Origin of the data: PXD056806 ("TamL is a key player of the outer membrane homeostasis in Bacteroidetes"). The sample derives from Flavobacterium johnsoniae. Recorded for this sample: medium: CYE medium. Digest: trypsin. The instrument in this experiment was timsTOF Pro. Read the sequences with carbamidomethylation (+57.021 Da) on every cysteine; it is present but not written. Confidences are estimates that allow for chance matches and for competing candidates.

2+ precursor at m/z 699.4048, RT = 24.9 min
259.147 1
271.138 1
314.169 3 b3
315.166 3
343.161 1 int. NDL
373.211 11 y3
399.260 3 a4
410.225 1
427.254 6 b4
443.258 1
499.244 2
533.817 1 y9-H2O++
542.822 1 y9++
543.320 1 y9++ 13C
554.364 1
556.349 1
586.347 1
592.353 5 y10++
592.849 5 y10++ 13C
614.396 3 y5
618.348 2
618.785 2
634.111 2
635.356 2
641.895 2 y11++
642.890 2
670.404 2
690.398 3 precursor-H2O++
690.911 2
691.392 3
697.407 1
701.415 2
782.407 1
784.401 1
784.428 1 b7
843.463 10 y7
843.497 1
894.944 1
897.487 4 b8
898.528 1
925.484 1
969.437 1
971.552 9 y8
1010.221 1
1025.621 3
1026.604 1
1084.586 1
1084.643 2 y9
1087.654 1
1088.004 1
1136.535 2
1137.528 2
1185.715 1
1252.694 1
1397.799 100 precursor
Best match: DVVIKNDLKPEK [0.99]
Calculated mass: 1396.7926 Da | Precursor error: +1.8 ppm | From protein: Outer membrane receptor for ferrienterochelin and colicins (SAMN05444388_108106, A0A1M5RDD6) | Order not shown by the fragments: N6-D7, P10-K12